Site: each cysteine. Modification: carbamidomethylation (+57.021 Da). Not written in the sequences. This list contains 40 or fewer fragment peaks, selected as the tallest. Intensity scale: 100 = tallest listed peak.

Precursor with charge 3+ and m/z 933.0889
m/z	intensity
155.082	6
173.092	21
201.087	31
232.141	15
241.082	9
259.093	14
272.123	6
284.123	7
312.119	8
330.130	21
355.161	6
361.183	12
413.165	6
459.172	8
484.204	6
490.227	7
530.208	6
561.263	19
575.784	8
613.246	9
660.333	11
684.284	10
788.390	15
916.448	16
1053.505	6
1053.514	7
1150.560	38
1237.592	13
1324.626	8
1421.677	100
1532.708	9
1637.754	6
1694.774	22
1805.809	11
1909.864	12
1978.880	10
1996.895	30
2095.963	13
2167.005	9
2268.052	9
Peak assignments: 232.141 [y2] | 361.183 [y3] | 490.227 [y4] | 561.263 [y5] | 660.333 [y6] | 788.390 [y7] | 916.448 [y8] | 1053.505 [y9] | 1150.560 [y10] | 575.784 [y10²⁺] | 1237.592 [y11] | 1324.626 [y12] | 1421.677 [y13] | 1637.754 [y15] | 1694.774 [y16] | 1909.864 [y18] | 1996.895 [y19] | 2095.963 [y20] | 2167.005 [y21] | 2268.052 [y22] | 201.087 [b2] | 330.130 [b3] | 459.172 [b4] | 530.208 [b5] | 1532.708 [y14-H2O] | 1805.809 [y17-NH3] | 1978.880 [y19-H2O] | 312.119 [b3-H2O] | 613.246 [b6-H2O] | 684.284 [b7-H2O] | 173.092 [a2] | 241.082 [internal EE-H2O] | 259.093 [internal EE] | 272.123 [internal PSS]
Potential peptides:
1. AEEEATAVSSQGSEPSSPHQQVAEEGR | 99%
Elemental formula: C112H177N35O49
Theoretical neutral mass: 2796.2434 Da
Matched intensity: 94%
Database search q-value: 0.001
Order taken from the database: A1-E2, S10-Q11, S13-E14, G26-R27

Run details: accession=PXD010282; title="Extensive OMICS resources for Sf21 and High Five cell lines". Species listed for the study: Spodoptera frugiperda and Trichoplusia ni. The sample: strain: Sf21; material: cells; extract: tryptic peptides, high pH reversed-phase prefractionated; method: MaxQuant Andromeda peak list, HCD FTMS. Enzyme: trypsin. The peak lists were processed by MaxQuant, which moves fragments of known charge to their 1+ m/z.